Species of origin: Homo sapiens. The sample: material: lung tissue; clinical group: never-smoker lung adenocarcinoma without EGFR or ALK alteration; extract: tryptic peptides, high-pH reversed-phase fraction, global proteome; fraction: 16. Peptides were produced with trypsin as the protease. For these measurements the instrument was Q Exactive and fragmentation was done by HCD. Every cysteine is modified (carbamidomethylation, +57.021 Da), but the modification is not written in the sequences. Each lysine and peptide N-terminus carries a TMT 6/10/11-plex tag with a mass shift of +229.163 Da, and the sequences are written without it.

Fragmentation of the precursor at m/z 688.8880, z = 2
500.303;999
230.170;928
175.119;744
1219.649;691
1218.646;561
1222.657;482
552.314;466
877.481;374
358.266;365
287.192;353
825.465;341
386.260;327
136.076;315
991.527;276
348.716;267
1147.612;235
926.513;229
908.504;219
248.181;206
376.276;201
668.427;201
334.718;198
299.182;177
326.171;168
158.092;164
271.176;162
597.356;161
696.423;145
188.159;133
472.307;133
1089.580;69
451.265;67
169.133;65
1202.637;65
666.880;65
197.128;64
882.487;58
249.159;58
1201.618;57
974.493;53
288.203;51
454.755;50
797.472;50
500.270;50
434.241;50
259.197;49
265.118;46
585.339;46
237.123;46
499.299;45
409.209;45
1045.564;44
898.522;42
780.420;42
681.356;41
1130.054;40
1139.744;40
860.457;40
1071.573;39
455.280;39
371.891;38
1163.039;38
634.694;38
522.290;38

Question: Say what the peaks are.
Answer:
m/z 136.076: imm Y
m/z 158.092: y(1)-NH3
m/z 169.133: int PV-CO
m/z 175.119: y(1)
m/z 197.128: int PV
m/z 230.170: whole tag
m/z 237.123: int TY-CO
m/z 259.197: a(1)
m/z 265.118: int TY
m/z 271.176: y(2)-NH3
m/z 287.192: b(1)
m/z 288.203: y(2)
m/z 326.171: int PVE
m/z 358.266: a(2)
m/z 386.260: b(2)
m/z 434.241: y(3)-NH3
m/z 451.265: y(3)
m/z 472.307: a(3)
m/z 500.303: b(3)
m/z 552.314: y(4)
m/z 597.356: b(4)
m/z 668.427: a(5)
m/z 681.356: y(5)
m/z 696.423: b(5)
m/z 780.420: y(6)
m/z 797.472: a(6)
m/z 825.465: b(6)
m/z 860.457: y(7)-NH3
m/z 877.481: y(7)
m/z 898.522: a(7)
m/z 908.504: b(7)-H2O
m/z 926.513: b(7)
m/z 974.493: y(8)-NH3
m/z 991.527: y(8)
m/z 1071.573: b(8)-H2O
m/z 1089.580: b(8)

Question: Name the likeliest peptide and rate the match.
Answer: GVNPVETYIR - confident, 99%

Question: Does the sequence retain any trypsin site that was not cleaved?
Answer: No missed sites.

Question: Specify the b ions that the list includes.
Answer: b1, b2, b3, b4, b5, b6, b7 and b8.